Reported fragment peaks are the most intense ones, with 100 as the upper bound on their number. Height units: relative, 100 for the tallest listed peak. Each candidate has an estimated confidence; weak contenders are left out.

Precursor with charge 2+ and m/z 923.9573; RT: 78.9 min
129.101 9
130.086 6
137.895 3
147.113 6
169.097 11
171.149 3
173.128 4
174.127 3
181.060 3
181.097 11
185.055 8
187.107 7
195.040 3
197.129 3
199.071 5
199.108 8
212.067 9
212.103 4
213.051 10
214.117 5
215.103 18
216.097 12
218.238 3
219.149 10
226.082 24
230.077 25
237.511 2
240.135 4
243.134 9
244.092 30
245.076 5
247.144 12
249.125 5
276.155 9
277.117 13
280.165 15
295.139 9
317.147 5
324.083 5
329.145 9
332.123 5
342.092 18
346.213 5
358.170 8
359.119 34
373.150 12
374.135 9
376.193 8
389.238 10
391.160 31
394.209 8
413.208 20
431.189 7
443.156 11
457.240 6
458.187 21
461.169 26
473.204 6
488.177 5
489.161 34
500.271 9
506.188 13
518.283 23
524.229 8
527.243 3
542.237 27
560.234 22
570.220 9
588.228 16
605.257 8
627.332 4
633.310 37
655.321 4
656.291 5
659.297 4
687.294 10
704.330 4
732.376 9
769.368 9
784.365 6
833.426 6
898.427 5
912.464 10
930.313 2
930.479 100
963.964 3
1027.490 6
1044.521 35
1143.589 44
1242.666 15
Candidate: VDNEFVVNPTVDELEK 99%
Formula: C81H127N19O30
Monoisotopic mass: 1845.8996 Da
Precursor mass error: +0.2 ppm
Explained intensity: 48%
Bonds covered: 14 of 15
Taxon: Priestia megaterium
Precursor neutral mass: 1845.900 Da
Explained peaks: {"930.48": "y8", "1143.59": "y10", "633.31": "y5", "1044.52": "y9", "359.12": "int(DNE)", "391.16": "int(NEF)", "518.28": "y4", "458.19": "b4", "215.10": "b2", "588.23": "b5-NH3", "1242.67": "y11", "506.19": "int(DNEF)", "373.15": "int(NEF-H2O)", "389.24": "y3", "687.29": "b6-NH3", "912.46": "y8-H2O", "329.15": "b3", "129.10": "y1-H2O", "276.16": "y2", "500.27": "y4-H2O", "732.38": "y6", "605.26": "b5", "187.11": "a2", "130.09": "y1-NH3", "1027.49": "y9-NH3", "147.11": "y1", "833.43": "y7", "346.21": "int(FVV)", "704.33": "b6"}

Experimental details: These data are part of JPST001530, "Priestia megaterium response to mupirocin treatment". Sample origin: Priestia megaterium NBRC 15308 = ATCC 14581. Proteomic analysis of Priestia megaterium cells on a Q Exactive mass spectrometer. The sample: strain: NBRC 15308 (ATCC 14581). Enzyme: trypsin. Which instrument? Q Exactive.